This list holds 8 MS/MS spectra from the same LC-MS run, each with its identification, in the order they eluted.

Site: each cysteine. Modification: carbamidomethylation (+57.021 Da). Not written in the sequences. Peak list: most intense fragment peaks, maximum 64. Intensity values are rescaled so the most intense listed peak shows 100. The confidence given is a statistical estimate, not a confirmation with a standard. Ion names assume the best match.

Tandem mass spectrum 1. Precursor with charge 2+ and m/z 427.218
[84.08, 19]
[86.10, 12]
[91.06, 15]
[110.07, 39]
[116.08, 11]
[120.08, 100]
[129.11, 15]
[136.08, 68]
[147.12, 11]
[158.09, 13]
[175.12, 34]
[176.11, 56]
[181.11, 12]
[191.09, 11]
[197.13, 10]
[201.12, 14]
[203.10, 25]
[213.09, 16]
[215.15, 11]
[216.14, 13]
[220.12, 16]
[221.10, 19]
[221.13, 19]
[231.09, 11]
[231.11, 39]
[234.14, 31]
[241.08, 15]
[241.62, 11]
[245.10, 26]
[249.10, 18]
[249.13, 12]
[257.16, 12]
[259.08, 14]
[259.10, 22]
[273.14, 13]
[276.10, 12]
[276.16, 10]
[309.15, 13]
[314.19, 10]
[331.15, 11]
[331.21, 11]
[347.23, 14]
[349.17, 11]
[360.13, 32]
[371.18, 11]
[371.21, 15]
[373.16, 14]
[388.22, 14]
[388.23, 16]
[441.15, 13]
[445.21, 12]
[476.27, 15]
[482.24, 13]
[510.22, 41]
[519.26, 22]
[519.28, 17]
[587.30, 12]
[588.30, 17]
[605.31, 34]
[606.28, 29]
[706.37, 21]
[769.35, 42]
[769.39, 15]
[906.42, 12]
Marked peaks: 234.14 (y2 +SK), 347.23 (y3 +I), 476.27 (y4 +E), 605.31 (y5 +E), 706.37 (y6 +T), 249.13 (b2 +FT), 216.14 (y2-H2O), 587.30 (y5-H2O), 588.30 (y5-NH3), 231.11 (b2-H2O), 221.13 (a2), 120.08 (imm. F)
Proposed peptide: FTEEISK (95%)
Formula: C38H60N8O14; Backbone bonds with an ion: 5 of 6; Source protein: Chemotaxis protein CheV3 (cheV3, O25154)

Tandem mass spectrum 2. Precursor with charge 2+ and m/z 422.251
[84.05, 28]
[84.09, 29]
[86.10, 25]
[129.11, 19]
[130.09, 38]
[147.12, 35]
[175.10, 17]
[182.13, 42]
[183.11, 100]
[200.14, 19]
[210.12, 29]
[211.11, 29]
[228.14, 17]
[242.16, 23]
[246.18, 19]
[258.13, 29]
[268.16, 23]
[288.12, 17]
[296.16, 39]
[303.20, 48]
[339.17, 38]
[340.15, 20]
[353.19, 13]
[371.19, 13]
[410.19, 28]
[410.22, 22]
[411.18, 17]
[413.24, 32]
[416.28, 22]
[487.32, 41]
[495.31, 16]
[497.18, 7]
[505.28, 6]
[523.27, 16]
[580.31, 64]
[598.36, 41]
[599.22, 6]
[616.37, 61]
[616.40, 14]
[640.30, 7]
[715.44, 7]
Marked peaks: 246.18 (y2 +VK), 303.20 (y3 +G), 416.28 (y4 +L), 487.32 (y5 +A), 616.37 (y6 +E), 715.44 (y7 +V), 130.09 (y1-NH3), 598.36 (y6-H2O), 210.12 (b2-H2O), 211.11 (b2-NH3), 339.17 (b3-H2O), 340.15 (b3-NH3), 411.18 (b4-NH3), 580.31 (b6-H2O), 200.14 (a2), 413.24 (precursor-H2O^2+), 371.19 (internal-EALG), 86.10 (imm. L/I)
Proposed peptide: QVEALGVK (99%)
Formula: C37H66N10O12; Backbone bonds with an ion: 6 of 7; Source protein: Phosphoheptose isomerase (gmhA, O25528)

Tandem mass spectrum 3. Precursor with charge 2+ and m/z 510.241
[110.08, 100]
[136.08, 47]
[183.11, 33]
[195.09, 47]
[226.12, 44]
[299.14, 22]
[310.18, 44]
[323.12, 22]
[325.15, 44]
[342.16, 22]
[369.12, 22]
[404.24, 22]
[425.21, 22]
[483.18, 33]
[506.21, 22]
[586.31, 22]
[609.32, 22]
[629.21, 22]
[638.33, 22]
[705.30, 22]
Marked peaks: 310.18 (y2 +YK), 638.33 (y5 +VND), 325.15 (b3 +[Gln->pyro-Glu]-QVN), 183.11 (a2), 136.08 (imm. Y)
Proposed peptide: [Gln->pyro-Glu]-QVNGVNDYK (90%)
Formula: C44H66N12O16; Backbone bonds with an ion: 3 of 8; Source protein: Flagellin B (flaB, Q07911)

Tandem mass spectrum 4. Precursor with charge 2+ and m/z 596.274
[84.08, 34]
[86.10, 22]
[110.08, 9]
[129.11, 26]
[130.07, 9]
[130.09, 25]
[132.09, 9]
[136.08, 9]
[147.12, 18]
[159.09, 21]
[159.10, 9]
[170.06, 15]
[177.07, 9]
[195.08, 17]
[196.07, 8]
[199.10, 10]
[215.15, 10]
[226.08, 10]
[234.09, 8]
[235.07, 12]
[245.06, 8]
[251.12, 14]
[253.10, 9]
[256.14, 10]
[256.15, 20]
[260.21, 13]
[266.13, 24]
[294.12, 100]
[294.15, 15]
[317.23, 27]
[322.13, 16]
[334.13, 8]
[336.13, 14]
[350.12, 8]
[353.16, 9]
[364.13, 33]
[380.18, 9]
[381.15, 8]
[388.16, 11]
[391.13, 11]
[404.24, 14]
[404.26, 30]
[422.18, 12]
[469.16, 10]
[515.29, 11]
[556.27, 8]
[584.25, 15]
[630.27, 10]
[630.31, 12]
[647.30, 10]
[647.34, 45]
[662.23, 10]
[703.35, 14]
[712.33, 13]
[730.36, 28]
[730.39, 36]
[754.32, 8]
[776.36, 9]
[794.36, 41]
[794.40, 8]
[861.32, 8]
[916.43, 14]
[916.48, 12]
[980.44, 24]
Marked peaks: 647.34 (y6), 794.36 (y7 +M[Oxidation]), 980.44 (y8 +W), 130.09 (y1-NH3), 515.29 (y5-H2O), 630.31 (y6-NH3), 776.36 (y7-H2O), 381.15 (b3-NH3), 159.09 (imm. W)
Proposed peptide: NPWM[Oxidation]NESGIK (90%)
Formula: C51H78N14O17S; Backbone bonds with an ion: 3 of 9; Source protein: Translation initiation factor IF-2 (infB, P55972)

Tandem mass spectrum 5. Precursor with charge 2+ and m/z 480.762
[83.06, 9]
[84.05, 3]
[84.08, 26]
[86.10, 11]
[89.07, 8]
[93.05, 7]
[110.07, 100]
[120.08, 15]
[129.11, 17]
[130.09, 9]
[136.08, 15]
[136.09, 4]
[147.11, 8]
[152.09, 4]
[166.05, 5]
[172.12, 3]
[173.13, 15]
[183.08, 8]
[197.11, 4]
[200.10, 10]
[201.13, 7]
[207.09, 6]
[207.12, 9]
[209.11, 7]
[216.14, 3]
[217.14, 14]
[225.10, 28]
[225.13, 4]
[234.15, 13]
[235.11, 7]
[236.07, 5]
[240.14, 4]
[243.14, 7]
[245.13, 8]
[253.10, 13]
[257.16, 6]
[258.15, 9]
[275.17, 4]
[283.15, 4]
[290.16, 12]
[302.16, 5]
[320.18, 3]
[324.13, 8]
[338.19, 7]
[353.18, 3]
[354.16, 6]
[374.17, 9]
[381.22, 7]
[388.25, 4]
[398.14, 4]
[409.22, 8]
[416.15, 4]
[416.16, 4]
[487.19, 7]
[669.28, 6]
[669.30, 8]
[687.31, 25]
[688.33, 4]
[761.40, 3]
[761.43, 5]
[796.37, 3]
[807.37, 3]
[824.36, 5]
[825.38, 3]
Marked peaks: 147.11 (y1 +K), 275.17 (y2 +Q), 761.43 (y6), 381.22 (y6^2+), 200.10 (b2 +AQ), 130.09 (y1-NH3), 257.16 (y2-H2O), 258.15 (y2-NH3), 183.08 (b2-NH3)
Proposed peptide: AQMLELQK (90%)
Formula: C41H73N11O13S; Backbone bonds with an ion: 3 of 7

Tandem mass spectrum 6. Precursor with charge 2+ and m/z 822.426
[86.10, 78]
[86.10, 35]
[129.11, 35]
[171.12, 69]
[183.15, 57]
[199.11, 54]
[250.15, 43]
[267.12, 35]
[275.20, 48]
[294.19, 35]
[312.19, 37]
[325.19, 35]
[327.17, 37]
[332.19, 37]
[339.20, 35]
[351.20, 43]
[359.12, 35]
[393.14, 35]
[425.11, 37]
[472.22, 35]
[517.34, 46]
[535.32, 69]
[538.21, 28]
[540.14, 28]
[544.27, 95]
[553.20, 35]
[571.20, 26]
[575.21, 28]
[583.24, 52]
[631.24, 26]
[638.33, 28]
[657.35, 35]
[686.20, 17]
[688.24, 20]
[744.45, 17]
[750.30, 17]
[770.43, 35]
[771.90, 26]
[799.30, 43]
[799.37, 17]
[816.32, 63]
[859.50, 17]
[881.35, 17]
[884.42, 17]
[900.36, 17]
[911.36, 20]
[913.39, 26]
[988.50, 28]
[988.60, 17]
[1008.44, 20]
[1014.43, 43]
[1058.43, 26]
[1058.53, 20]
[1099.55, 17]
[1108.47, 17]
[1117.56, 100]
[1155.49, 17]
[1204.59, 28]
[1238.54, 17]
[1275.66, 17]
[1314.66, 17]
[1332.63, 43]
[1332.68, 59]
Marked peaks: 517.34 (y4), 744.45 (y6 +NI), 859.50 (y7 +D), 1117.56 (y9 +EE), 1204.59 (y10 +S), 1275.66 (y11 +A), 638.33 (y11^2+), 1332.68 (y12 +G), 771.90 (y14^2+ +PL), 199.11 (b2 +TP), 312.19 (b3 +L), 1014.43 (b10), 1099.55 (y9-H2O), 1314.66 (y12-H2O), 351.20 (b4-H2O), 1238.54 (b12-H2O), 86.10 (imm. L/I)
Proposed peptide: TPLGASEEDNIEIKK (99%)
Formula: C70H118N18O27; Backbone bonds with an ion: 10 of 14; Source protein: Serine--tRNA ligase (serS, Q9ZJD9)

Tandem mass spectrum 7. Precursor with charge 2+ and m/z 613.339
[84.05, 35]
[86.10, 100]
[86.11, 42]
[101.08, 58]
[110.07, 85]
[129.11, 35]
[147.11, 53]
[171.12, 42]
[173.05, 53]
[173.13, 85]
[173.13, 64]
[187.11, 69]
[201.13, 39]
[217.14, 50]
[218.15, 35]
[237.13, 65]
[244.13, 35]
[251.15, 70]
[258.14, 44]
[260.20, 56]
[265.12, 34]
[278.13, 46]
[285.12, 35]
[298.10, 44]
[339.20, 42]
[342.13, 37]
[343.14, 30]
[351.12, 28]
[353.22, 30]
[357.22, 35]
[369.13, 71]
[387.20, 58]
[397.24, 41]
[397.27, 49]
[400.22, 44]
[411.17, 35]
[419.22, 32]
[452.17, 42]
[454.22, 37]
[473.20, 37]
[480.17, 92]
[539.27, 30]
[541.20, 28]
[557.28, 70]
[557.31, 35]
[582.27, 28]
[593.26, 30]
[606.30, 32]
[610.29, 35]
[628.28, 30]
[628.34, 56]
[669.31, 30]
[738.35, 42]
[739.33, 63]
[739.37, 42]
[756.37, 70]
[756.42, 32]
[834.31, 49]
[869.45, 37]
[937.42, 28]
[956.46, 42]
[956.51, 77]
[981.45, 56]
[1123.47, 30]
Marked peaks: 147.11 (y1 +K), 260.20 (y2 +L), 557.28 (y4 +CH), 628.34 (y5 +A), 756.37 (y6 +Q), 956.51 (y8 +SI), 357.22 (b4), 739.37 (y6-NH3), 339.20 (b4-H2O), 86.10 (imm. L/I), 110.07 (imm. H)
Proposed peptide: LGVSIQACHLK (95%)
Formula: C53H92N16O15S; Backbone bonds with an ion: 7 of 10

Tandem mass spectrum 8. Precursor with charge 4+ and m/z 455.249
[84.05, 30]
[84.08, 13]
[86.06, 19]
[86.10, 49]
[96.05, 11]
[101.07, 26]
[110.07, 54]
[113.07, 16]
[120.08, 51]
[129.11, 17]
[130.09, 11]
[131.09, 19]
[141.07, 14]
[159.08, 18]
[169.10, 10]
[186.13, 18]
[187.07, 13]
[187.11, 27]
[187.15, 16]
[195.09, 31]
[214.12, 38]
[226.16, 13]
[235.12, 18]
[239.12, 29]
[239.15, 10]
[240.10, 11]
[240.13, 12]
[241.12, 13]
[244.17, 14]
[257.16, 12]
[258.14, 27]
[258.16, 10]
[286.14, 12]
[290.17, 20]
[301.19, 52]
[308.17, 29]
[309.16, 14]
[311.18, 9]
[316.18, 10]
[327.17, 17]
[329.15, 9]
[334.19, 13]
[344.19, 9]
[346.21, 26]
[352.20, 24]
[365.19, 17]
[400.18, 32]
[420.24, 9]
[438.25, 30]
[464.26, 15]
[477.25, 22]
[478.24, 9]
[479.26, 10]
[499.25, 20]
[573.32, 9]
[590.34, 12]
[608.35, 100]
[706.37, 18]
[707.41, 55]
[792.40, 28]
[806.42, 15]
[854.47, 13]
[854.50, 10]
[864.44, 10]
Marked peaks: 244.17 (y2 +PK), 301.19 (y3 +G), 438.25 (y4 +H), 608.35 (y6 +GL), 707.41 (y7 +V), 854.50 (y8 +F), 159.08 (b2 +GT), 226.16 (y2-H2O), 420.24 (y4-H2O), 141.07 (b2-H2O), 308.17 (internal-GLH), 309.16 (internal-PTQ-H2O), 327.17 (internal-PTQ), 352.20 (internal-LTH), 365.19 (internal-GLHG), 110.07 (imm. H), 120.08 (imm. F)
Proposed peptide: GTLTHPTQQFVGLHGPK (90%)
Formula: C82H128N24O23; Backbone bonds with an ion: 7 of 16

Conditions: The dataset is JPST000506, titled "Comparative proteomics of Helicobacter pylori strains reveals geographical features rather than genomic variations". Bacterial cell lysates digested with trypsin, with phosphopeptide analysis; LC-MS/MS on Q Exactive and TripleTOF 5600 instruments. Conditions of this sample: organism: Helicobacter pylori. The peptides come from proteins digested with trypsin.